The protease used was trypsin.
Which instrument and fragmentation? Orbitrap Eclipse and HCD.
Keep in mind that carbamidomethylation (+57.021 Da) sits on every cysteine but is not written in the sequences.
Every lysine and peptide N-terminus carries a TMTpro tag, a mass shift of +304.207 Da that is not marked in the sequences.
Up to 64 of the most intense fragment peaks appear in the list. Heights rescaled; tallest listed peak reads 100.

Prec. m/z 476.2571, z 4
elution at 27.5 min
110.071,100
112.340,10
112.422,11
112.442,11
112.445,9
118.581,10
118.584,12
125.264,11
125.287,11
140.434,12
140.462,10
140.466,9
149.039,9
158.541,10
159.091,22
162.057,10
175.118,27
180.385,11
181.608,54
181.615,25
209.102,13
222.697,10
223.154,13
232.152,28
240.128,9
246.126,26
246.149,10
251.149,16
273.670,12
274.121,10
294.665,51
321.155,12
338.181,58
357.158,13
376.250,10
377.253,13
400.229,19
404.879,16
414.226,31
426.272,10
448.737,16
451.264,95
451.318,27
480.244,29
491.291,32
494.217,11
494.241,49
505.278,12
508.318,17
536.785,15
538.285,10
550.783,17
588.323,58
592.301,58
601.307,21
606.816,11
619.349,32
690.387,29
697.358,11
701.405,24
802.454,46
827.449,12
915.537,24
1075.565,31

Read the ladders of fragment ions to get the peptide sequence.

Precursor: m/z 476.2571; charge: 4+; neutral mass: 1900.999 Da.

We read the y series from the C-terminus, starting from water plus a proton (19.018):
y1 175.118: +156.100 = R
y2 338.181: +163.063 = Y
y3 451.264: +113.083 = L/I
y4 588.323: +137.059 = H
y5 701.405: +113.082 = L/I
y6 802.454: +101.049 = T
y7 915.537: +113.083 = L/I
y8 1075.565: +160.028 = C(+57.02)
From the last y ion up to MH+: 826.44 = a gap of unknown composition

b ladder (N-terminus first), start = proton (1.007):
b1 491.291: +490.284 = W with the terminal +304.21
b2 619.349: +128.058 = Q
b3 690.387: +71.038 = A
b4 827.449: +137.062 = H

matched_peptide = WQAHCLTLHIYR; calculated_mass = 1901.005 Da. The mass differences alone cannot distinguish L from I.

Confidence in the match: 0.99
Ions assigned: {"imm. H": 110.071, "imm. W": 159.091, "y1": 175.118, "internal AH": 209.102, "internal LH-CO": 223.154, "internal CL-CO": 246.126, "internal LH": 251.149, "internal CL": 274.121, "y4^2": 294.665, "y2-NH3": 321.155, "y2": 338.181, "y9^3": 404.879, "b4^2": 414.226, "y3": 451.264, "b1": 491.291, "b5^2": 494.241, "y8^2": 538.285, "b6^2": 550.783, "y4": 588.323, "b7-H2O^2": 592.301, "b7^2": 601.307, "y9^2": 606.816, "b2": 619.349, "b3": 690.387, "y11-H2O^2": 697.358, "y5": 701.405, "y6": 802.454, "b4": 827.449, "y7": 915.537, "y8": 1075.565}